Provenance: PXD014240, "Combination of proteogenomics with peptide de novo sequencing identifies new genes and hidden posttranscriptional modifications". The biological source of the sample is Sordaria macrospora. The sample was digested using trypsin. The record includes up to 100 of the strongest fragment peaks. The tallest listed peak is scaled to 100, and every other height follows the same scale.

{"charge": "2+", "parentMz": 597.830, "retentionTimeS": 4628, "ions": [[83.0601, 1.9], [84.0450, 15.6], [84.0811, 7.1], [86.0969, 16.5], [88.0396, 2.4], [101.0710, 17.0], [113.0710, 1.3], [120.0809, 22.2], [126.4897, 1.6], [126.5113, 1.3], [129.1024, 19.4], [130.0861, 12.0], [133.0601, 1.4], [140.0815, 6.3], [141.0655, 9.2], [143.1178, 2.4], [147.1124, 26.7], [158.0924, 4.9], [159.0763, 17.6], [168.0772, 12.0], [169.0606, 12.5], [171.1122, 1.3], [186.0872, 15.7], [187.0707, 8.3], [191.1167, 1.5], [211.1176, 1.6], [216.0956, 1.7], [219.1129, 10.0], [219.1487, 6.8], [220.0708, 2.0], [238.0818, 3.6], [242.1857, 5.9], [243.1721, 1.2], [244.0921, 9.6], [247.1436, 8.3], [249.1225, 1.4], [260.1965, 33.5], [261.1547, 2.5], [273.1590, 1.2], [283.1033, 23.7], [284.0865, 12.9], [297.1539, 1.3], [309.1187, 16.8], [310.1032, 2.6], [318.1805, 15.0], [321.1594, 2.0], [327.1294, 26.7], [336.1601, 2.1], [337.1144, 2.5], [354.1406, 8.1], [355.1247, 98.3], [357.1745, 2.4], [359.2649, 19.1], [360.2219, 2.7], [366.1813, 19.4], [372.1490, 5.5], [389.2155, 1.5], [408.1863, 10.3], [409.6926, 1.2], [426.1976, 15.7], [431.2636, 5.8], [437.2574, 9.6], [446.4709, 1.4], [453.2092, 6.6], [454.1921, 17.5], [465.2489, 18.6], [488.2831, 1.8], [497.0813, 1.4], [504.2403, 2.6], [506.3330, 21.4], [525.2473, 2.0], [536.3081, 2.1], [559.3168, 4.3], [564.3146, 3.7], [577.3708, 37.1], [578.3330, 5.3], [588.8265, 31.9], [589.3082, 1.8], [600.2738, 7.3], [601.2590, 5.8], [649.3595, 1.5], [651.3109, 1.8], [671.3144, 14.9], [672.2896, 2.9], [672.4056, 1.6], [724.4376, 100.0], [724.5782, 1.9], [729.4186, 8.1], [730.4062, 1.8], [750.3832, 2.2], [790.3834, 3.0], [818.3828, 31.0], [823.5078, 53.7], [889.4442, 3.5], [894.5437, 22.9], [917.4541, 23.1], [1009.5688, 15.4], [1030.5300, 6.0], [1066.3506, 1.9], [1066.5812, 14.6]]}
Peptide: QGN[Deamidated]AVFAFVLK
Estimated probability: 99%
Chemical formula: C57H87N13O15 | Intensity explained: 82% | Bonds covered: 9 of 10 | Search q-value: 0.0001 | Protein's organism: Sordaria macrospora | Stretches of unproven order: Q1-G2
Interpreted peaks: 84.0450 (Q-NH3 immonium); 84.0811 (K-NH3 immonium); 86.0969 (L/I immonium); 101.0710 (a1+); 120.0809 (F immonium); 129.1024 (y1-H2O+); 130.0861 (y1-NH3+); 143.1178 (int. AV-CO); 147.1124 (y1+); 158.0924 (a2+); 159.0763 (int. N[Deamidated]A-CO); 168.0772 (b2-H2O+); 169.0606 (b2-NH3+); 171.1122 (int. AV); 186.0872 (b2+); 187.0707 (int. N[Deamidated]A); 191.1167 (int. FA-CO); 219.1129 (int. FA); 219.1487 (int. VF-CO); 242.1857 (y2-H2O+); 243.1721 (y2-NH3+); 244.0921 (int. GN[Deamidated]A); 247.1436 (int. VF); 260.1965 (y2+); 283.1033 (b3-H2O+); 284.0865 (b3-NH3+); 318.1805 (int. AVF); 354.1406 (b4-H2O+); 355.1247 (b4-NH3+); 359.2649 (y3+); 366.1813 (int. FAF); 372.1490 (b4+); 389.2155 (int. AVFA); 431.2636 (int. AFVL); 453.2092 (b5-H2O+); 454.1921 (b5-NH3+); 465.2489 (int. VFAF); 506.3330 (y4+); 577.3708 (y5+); 588.8265 (precursor-H2O++); 600.2738 (b6-H2O+); 601.2590 (b6-NH3+); 671.3144 (b7-H2O+); 724.4376 (y6+); 818.3828 (b8-H2O+); 823.5078 (y7+); 894.5437 (y8+); 917.4541 (b9-H2O+); 1009.5688 (y9+); 1030.5300 (b10-H2O+)